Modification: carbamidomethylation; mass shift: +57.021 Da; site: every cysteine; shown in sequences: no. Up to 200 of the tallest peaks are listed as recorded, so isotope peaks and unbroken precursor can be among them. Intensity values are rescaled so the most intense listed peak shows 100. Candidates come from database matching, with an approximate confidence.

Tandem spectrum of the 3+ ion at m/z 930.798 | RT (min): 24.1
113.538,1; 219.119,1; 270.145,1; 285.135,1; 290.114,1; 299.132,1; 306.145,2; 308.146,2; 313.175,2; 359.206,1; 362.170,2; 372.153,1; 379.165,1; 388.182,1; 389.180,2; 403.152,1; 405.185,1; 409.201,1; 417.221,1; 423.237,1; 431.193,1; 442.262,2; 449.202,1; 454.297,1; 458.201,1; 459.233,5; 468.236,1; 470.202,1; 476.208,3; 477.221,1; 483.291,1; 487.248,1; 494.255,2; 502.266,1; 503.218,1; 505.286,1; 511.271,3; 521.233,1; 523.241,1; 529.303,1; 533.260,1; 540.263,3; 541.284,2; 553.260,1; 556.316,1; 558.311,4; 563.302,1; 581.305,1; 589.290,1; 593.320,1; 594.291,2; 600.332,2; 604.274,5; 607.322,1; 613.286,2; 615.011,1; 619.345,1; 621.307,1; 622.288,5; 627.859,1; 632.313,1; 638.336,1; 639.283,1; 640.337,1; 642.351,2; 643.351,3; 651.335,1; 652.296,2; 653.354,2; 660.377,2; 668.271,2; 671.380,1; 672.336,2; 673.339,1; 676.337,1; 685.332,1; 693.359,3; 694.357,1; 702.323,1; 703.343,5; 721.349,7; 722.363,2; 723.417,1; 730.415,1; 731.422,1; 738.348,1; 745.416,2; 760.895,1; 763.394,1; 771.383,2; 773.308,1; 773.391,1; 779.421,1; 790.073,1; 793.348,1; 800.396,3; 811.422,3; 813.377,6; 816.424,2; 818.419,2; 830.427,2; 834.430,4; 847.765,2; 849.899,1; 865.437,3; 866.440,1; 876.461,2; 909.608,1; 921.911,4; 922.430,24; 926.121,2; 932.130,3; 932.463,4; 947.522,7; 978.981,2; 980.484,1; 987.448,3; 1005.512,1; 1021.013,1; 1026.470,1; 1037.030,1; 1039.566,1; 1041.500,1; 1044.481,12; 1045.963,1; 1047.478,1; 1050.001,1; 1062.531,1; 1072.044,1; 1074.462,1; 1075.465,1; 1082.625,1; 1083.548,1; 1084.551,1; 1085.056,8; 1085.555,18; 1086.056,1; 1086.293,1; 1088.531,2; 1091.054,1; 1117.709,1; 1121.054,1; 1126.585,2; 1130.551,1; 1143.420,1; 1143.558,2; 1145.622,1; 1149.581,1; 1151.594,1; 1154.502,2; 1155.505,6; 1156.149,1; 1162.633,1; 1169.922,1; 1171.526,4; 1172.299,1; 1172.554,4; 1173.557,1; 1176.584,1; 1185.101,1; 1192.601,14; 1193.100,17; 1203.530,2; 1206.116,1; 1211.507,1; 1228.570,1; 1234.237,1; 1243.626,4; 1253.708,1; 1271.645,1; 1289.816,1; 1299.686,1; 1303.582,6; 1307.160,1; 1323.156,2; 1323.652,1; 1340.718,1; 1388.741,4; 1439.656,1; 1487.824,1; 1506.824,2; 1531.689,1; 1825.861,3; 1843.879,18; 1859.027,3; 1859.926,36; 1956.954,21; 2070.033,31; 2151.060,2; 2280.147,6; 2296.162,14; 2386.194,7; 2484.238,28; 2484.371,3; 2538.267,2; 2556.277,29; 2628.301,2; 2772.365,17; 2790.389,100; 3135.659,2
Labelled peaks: none
Top candidate: no confident match

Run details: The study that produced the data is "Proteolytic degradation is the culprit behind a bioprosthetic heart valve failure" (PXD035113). This sample is of Homo sapiens origin. Enzymatic digestion was performed using trypsin. The mass spectrometer used for acquisition was maXis.